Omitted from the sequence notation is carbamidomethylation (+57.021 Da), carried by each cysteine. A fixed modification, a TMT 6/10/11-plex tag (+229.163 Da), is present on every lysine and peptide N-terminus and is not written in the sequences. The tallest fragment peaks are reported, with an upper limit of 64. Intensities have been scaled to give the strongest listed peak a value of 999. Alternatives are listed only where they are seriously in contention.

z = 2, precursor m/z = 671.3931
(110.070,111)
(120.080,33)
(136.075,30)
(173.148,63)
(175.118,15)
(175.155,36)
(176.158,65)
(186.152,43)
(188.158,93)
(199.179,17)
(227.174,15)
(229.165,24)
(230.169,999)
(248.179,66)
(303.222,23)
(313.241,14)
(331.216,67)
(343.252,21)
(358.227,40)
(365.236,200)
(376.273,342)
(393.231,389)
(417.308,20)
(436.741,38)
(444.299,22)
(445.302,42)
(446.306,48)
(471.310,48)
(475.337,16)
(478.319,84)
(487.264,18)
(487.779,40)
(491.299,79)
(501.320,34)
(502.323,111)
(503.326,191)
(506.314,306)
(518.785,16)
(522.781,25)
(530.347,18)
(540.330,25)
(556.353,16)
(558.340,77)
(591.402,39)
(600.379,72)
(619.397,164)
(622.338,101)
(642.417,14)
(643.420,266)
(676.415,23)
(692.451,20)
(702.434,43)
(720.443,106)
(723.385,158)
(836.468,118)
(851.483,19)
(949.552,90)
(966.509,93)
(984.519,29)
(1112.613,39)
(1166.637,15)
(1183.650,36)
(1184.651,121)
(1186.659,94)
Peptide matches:
1. YLLTMDK - 99%
PTMs: only the fixed ones
Chemical formula: C56[13C]8H106N10[15N]2O16S
Monoisotopic mass: 1340.7780 Da
Precursor mass error: -4.7 ppm
Cleavages seen: 6 of 6
Observed mass: 1340.772 Da
Stretches of unproven order: none
Peaks accounted for: 136.075 is imm. Y, 199.179 is LL-CO internal, 227.174 is LL internal, 230.169 is intact tag, 365.236 is a(1), 376.273 is y(1), 393.231 is b(1), 478.319 is a(2), 491.299 is y(2), 506.314 is b(2), 591.402 is a(3), 619.397 is b(3), 622.338 is y(3), 692.451 is a(4), 702.434 is b(4)-H2O, 720.443 is b(4), 723.385 is y(4), 836.468 is y(5), 851.483 is b(5), 949.552 is y(6), 966.509 is b(6)

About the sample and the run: They suggest casein labelled with tandem mass tags (TMT) and measured in four runs, possibly as a method or standard test. Digestion enzyme: trypsin. Precursor fragmentation: HCD.